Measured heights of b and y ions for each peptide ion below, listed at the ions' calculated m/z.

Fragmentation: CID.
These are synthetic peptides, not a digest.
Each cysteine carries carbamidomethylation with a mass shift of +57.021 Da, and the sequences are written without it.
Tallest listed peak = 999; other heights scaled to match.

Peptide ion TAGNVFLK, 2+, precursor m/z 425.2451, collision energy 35
147.113 30 y1
173.092 260 b2
230.114 10 b3
260.197 20 y2
344.156 20 b4
374.721 20 y7++
407.265 80 y3
443.225 10 b5
506.334 30 y4
620.377 30 y5
677.398 999 y6
703.377 20 b7
748.435 50 y7

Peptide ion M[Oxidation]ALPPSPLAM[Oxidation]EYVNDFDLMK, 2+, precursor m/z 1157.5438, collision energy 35
653.333 10 y5
802.870 20 y13++
882.403 20 y7
894.475 10 b9
991.966 999 y17++
1048.508 80 y18++
1432.685 10 b13
1491.649 20 y12
1701.786 60 y14
1885.871 20 y16
1982.924 140 y17

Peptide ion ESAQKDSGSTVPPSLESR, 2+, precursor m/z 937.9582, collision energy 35
391.194 10 y3
504.278 10 y4
591.310 20 y5
642.807 20 b13++
659.299 30 b6
688.362 40 y6
730.373 20 y14++
746.332 10 b7
785.415 999 y7
803.353 30 b8
829.921 30 y16++
873.437 60 y17++
884.484 70 y8
890.385 20 b9
985.531 40 y9
991.433 10 b10
1072.563 160 y10
1090.501 280 b11
1129.585 40 y11
1187.554 20 b12
1216.617 90 y12
1331.644 90 y13
1459.739 20 y14
1613.765 10 b16
1700.797 10 b17

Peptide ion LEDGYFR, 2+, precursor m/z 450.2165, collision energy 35
243.134 320 b2
322.187 40 y2
358.161 60 b3
485.251 20 y3
542.272 100 y4
578.246 10 b5
657.299 999 y5
786.342 80 y6

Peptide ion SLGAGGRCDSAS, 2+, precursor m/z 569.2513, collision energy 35
201.123 90 b2
258.145 110 b3
264.119 10 y3
329.182 110 b4
376.653 10 y7++
379.146 10 y4
380.182 10 b8++
386.203 20 b5
405.164 40 y8++
437.695 40 b9++
440.683 60 y9++
443.225 30 b6
469.193 859 y10++
481.211 220 b10++
516.730 999 b11++
525.735 390 y11++
539.177 130 y5
599.326 60 b7
695.278 40 y6
752.299 130 y7
759.357 40 b8
809.321 450 y8
874.384 110 b9
880.358 80 y9
937.379 500 y10
961.416 130 b10
1032.453 30 b11

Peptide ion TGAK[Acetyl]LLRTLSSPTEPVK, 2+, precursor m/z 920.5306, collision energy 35
343.234 310 y3
400.219 20 b4
422.724 10 y8++
442.272 10 b8++
472.277 50 y4
498.814 20 b9++
513.303 50 b5
542.330 30 b10++
573.324 30 y5
585.846 20 b11++
626.387 40 b6
634.372 20 b12++
664.383 20 y12++
670.377 290 y6
684.896 40 b13++
720.925 20 y13++
749.417 30 b14++
757.409 130 y7
782.488 80 b7
797.944 30 b15++
805.977 50 y14++
841.496 30 y15++
844.441 120 y8
847.478 40 b16++
870.007 40 y16++
883.536 60 b8
957.525 40 y9
996.620 220 b9
1058.573 100 y10
1083.652 220 b10
1170.684 549 b11
1214.674 70 y11
1267.737 40 b12
1327.758 70 y12
1368.785 110 b13
1440.842 10 y13
1497.827 999 b14
1693.948 90 b16

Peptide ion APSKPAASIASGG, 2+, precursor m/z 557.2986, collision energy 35
169.097 40 b2
220.093 250 y3
256.129 40 b3
291.130 200 y4
355.695 20 b8++
384.224 260 b4
404.214 110 y5
412.237 160 b9++
429.738 130 y10++
447.756 240 b10++
473.254 100 y11++
481.277 50 b5
491.246 999 y6
519.783 490 b12++
521.780 410 y12++
552.314 40 b6
623.351 270 b7
633.320 10 y8
710.383 230 b8
730.373 240 y9
823.467 599 b9
858.468 50 y10
894.504 949 b10
945.500 130 y11
981.536 70 b11

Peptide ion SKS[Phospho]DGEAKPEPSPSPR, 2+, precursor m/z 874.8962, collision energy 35
272.172 100 y2
442.181 20 b8++
456.257 80 y4
533.288 50 y10++
543.289 50 y5
597.809 70 y11++
626.320 150 y12++
640.341 709 y6
684.224 430 b6
767.333 290 y14++
769.384 90 y7
787.840 120 b15++
831.380 40 y15++
866.437 999 y8
883.356 30 b8
994.532 110 y9
1065.569 190 y10
1109.451 80 b10
1251.633 190 y12
1366.660 180 y13
1477.621 60 b14

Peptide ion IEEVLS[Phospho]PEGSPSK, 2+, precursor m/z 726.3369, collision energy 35
234.145 30 y2
243.134 270 b2
331.198 350 y3
372.177 260 b3
418.230 130 y4
471.245 410 b4
475.251 230 y5
491.218 40 y9++
540.752 230 y10++
584.329 410 b5
604.294 80 y6
605.274 290 y11++
669.795 509 y12++
701.346 699 y7
751.327 20 b6
848.380 10 b7
868.345 999 y8
977.423 90 b8
981.429 669 y9
1034.444 20 b9
1080.497 260 y10
1121.476 70 b10
1209.540 200 y11
1305.561 50 b12